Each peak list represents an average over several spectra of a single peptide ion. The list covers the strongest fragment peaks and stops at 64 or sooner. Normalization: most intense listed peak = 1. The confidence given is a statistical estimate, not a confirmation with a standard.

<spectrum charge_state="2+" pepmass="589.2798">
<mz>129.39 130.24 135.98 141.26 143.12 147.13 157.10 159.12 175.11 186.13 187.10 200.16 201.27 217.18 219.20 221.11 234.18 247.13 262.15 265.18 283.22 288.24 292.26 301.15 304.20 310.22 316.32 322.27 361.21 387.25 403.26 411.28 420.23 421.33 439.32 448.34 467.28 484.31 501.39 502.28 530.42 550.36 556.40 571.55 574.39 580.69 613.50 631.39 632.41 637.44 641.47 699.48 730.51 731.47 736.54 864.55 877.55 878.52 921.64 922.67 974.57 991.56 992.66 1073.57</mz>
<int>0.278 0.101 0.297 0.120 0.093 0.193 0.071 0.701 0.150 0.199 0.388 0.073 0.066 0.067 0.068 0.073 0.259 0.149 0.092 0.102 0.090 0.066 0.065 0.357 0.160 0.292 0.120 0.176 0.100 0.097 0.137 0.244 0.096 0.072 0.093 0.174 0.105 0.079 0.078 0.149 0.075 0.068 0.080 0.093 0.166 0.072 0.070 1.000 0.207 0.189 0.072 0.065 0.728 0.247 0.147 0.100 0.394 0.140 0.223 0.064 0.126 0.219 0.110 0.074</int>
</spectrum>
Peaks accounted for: 147.13: y1, 159.12: a2, 187.10: b2, 283.22: b3-H2O, 292.26: y2-H2O, 301.15: b3, 310.22: y2, 316.32: y5++, 411.28: y3, 420.23: a4, 439.32: y7++, 448.34: b4, 530.42: b5-NH3, 556.40: y4-H2O, 574.39: y4, 613.50: y5-H2O, 631.39: y5, 632.41: y5 iso1, 730.51: y6, 731.47: y6 iso1, 877.55: y7, 878.52: y7 iso1, 974.57: y8-NH3, 991.56: y8, 992.66: y8 iso1
Matches:
  DANFVGYTYK [99%]
Mods: none | Elemental formula: C55H76N12O17 | Monoisotopic mass: 1176.5451 Da | Matched intensity: 58% | Bond coverage: 8 of 9 | Residues the ladder does not order: D1-A2

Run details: This one is from Zea mays. Which fragmentation method? HCD. Fragment m/z values are accurate only to about 0.5.